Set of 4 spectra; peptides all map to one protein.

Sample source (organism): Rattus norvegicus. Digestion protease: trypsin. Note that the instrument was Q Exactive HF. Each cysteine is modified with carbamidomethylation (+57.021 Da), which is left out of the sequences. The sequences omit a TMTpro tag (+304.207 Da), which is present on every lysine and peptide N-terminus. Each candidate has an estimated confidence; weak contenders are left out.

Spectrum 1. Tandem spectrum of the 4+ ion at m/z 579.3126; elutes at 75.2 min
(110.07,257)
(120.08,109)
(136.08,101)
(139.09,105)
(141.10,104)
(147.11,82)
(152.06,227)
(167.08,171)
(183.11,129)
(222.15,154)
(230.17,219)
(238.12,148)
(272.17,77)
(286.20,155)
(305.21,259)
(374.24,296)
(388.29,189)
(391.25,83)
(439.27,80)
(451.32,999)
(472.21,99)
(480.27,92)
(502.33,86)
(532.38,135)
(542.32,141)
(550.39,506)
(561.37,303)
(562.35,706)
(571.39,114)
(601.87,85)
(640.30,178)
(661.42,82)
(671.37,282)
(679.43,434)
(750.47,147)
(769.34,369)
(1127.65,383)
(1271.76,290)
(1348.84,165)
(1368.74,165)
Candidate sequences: {"S(ph)PAEVKS(ph)PAEVK": "very strong, 99%"}
Labelled peaks:
cleaved tag	305.21
y1	451.32
b1	472.21
y2-H2O	532.38
b3-H3PO4	542.32
y2	550.39
b6-H3PO4++	601.87
b3	640.30
y3-H2O	661.42
b4-H3PO4	671.37
y3	679.43
y4	750.47
b4	769.34
y7-H3PO4	1348.84

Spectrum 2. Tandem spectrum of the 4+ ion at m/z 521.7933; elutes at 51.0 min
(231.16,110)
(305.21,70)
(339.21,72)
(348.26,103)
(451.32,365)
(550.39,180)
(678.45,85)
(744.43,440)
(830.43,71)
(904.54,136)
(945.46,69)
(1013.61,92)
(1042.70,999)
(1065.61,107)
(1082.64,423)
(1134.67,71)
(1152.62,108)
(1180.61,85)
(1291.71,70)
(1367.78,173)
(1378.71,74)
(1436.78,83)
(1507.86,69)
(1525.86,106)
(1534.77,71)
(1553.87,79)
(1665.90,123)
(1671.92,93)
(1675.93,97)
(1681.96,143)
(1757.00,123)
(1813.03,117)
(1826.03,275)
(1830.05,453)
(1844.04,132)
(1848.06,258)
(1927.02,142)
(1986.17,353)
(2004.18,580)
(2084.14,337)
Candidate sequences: {"RPADIRS(ph)PEQVK": "very strong, 99%"}
Labelled peaks:
b1++	231.16
cleaved tag	305.21
y1	451.32
y2	550.39
y3	678.45
b4	744.43
y5	904.54
b6	1013.61
b7-H3PO4	1082.64
a7	1152.62
b7	1180.61
b10-H3PO4	1436.78
y11-H3PO4	1525.86
b10	1534.77
prec	2084.14

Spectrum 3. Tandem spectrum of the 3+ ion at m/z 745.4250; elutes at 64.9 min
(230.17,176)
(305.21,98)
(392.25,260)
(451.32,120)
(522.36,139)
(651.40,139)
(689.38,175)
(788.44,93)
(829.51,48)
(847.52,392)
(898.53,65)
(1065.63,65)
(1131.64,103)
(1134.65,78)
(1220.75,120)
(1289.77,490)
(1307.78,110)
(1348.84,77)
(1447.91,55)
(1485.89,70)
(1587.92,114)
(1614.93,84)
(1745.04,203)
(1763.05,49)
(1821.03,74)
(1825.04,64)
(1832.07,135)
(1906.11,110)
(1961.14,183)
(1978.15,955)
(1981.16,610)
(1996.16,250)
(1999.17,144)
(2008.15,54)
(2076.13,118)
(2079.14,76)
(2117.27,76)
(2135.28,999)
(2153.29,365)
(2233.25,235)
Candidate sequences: {"SPAEVKS(ph)PVEAK": "very strong, 99%"}
Labelled peaks:
cleaved tag	305.21
b1	392.25
y1	451.32
y2	522.36
y3	651.40
b4	689.38
b5	788.44
y5-H2O	829.51
y5	847.52
b6	1220.75
b7-H3PO4	1289.77
y7-H3PO4	1348.84
y8-H3PO4	1447.91
b9-H3PO4	1485.89
b10-H3PO4	1614.93
y11-H3PO4	1745.04

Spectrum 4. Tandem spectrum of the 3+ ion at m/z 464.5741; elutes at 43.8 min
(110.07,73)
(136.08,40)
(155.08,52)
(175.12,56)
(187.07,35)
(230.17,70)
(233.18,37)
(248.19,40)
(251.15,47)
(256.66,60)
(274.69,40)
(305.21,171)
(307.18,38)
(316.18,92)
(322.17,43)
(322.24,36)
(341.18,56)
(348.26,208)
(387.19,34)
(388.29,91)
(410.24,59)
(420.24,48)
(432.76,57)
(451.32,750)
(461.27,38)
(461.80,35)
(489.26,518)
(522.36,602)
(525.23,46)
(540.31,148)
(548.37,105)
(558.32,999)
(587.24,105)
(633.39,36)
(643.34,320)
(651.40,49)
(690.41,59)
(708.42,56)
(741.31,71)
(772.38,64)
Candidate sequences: {"DS(ph)PGEAK": "very strong, 99%"}
Labelled peaks:
internal PG	155.08
internal GE	187.07
cleaved tag	305.21
b1	420.24
y1	451.32
b2-H3PO4	489.26
y2	522.36
b2	587.24
y3-H2O	633.39
b4-H3PO4	643.34
y3	651.40
y4-H2O	690.41
y4	708.42
b4	741.31
b5-H3PO4	772.38

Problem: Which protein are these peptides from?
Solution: Neurofilament heavy polypeptide (Nefh, P16884).

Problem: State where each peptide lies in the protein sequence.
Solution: SPAEVKSPAEVK (534-545), SPAEVKSPVEAK (606-617), RPADIRSPEQVK (840-851), DSPGEAK (936-942).

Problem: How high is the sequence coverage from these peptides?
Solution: Coverage by residue: 43 of 1072 (4%).